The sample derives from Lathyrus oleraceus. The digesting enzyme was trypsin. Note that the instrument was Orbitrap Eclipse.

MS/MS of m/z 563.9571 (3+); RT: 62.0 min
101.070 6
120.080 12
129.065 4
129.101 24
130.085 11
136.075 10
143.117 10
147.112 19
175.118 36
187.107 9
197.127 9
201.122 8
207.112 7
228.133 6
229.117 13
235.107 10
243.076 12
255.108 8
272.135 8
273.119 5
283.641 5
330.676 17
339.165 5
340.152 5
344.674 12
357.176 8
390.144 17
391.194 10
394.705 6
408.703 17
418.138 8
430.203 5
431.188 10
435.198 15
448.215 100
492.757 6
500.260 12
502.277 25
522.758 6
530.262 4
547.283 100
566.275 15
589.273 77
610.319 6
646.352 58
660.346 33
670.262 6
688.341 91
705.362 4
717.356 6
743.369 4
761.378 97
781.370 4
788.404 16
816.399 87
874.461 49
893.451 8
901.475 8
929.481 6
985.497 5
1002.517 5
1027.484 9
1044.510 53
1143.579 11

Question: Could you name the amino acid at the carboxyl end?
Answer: That is arginine (R).

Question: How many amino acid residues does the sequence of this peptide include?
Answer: 15 residues in total.

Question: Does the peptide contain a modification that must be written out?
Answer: Negative.

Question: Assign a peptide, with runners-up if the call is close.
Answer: {"DRYPGVQIDVVGTDR": "99%"}

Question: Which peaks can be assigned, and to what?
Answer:
imm Q: 101.070
imm Y: 136.075
y1: 175.118
internal ID-CO: 201.122
internal VQ: 228.133
internal ID: 229.117
b2-NH3: 255.108
b2: 272.135
y2-NH3: 273.119
b6++: 344.674
internal QID: 357.176
y3: 391.194
b7++: 408.703
y4-H2O: 430.203
y4-NH3: 431.188
b3: 435.198
y4: 448.215
y9-H2O++: 492.757
b9++: 522.758
y5-NH3: 530.262
y5: 547.283
b5: 589.273
internal PGVQID: 610.319
y6: 646.352
a6: 660.346
b6: 688.341
y7-H2O: 743.369
y7: 761.378
a7: 788.404
b7: 816.399
y8: 874.461
b8: 929.481
y9-NH3: 985.497
y9: 1002.517
b9-NH3: 1027.484
b9: 1044.510
b10: 1143.579

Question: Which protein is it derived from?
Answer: Photosynthetic NDH subunit of subcomplex B 1 (KIW84_076945, A0A9D4VZ51, Pisum sativum), residues 150 to 164.